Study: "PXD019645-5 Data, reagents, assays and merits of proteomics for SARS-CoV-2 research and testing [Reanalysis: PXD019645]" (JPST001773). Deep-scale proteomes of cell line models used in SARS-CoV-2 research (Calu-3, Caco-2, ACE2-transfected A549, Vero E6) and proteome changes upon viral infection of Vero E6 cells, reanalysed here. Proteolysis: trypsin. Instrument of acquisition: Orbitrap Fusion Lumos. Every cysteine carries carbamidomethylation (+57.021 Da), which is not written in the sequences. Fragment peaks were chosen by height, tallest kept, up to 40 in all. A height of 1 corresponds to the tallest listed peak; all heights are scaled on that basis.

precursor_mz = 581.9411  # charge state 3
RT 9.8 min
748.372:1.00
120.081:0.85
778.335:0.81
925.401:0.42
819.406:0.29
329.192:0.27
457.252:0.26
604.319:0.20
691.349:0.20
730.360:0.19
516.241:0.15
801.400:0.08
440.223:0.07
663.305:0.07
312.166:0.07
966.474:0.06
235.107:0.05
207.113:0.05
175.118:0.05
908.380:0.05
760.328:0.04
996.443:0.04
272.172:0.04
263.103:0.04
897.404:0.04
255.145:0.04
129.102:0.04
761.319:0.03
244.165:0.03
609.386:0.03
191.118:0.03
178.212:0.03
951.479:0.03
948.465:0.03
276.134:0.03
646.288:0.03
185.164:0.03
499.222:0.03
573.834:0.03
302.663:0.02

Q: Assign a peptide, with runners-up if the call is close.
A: KSANDFDFAGSFQGPR
Conf.: confident, 99%

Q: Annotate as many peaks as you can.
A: y7 at 748.372, imm(F) at 120.081, b7 at 778.335, b8 at 925.401, y8 at 819.406, y3 at 329.192, y4 at 457.252, y5 at 604.319, y6 at 691.349, y7-H2O at 730.360, b5 at 516.241, y8-H2O at 801.400, y4-NH3 at 440.223, b6 at 663.305, y3-NH3 at 312.166, y9 at 966.474, SF internal at 235.107, SF-CO internal at 207.113, y1 at 175.118, b8-NH3 at 908.380, b7-H2O at 760.328, b9 at 996.443, y2 at 272.172, DF internal at 263.103, a8 at 897.404, y2-NH3 at 255.145, b7-NH3 at 761.319, y9-H2O at 948.465, FQ internal at 276.134, b6-NH3 at 646.288, b5-NH3 at 499.222, y5^2 at 302.663

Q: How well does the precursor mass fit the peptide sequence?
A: Error +0.1 ppm vs. calculated m/z 581.9410.

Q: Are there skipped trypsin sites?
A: It contains 1, located after K1.